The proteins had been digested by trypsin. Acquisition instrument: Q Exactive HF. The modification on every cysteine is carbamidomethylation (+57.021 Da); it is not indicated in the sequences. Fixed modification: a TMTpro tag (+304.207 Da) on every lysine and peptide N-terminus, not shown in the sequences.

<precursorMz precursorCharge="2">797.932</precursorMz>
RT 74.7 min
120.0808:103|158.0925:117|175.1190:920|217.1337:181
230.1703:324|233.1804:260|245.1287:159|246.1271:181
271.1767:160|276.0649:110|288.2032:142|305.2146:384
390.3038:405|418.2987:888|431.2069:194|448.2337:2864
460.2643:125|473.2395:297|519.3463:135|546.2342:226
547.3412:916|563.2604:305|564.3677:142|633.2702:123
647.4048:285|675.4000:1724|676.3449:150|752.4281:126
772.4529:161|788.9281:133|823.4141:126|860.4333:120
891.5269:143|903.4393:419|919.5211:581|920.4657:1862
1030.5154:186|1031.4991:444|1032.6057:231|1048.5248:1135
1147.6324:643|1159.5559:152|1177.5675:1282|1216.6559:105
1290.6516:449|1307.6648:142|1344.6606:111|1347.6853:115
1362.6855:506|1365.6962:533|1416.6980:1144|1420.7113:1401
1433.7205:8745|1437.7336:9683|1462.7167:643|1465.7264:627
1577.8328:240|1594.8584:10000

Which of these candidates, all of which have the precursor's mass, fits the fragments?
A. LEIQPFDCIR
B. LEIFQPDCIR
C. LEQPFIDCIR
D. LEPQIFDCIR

Option C. Count the b and y ions that match: 11 for A, 11 for B, 17 for C and 13 for D.

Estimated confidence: secure
Annotated peaks: 1594.8584: p | 448.2337: y3 | 920.4657: y7 | 675.4000: b3 | 1177.5675: y9 | 1048.5248: y8 | 175.1190: y1 | 547.3412: b2 | 418.2987: b1 | 1147.6324: b7 | 919.5211: b5 | 1031.4991: y8-NH3 | 903.4393: y7-NH3 | 390.3038: a1 | 305.2146: cleaved tag | 563.2604: y4 | 473.2395: PFID internal | 647.4048: a3 | 1032.6057: b6 | 546.2342: y4-NH3 | 431.2069: y3-NH3 | 1030.5154: y8-H2O | 772.4529: b4 | 271.1767: y2-NH3 | 1159.5559: y9-H2O | 676.3449: y5 | 891.5269: a5 | 288.2032: y2 | 1307.6648: b8 | 519.3463: a2 | 788.9281: p-H2O²⁺ | 823.4141: y6 | 633.2702: PFIDC internal | 158.0925: y1-NH3 | 120.0808: F immonium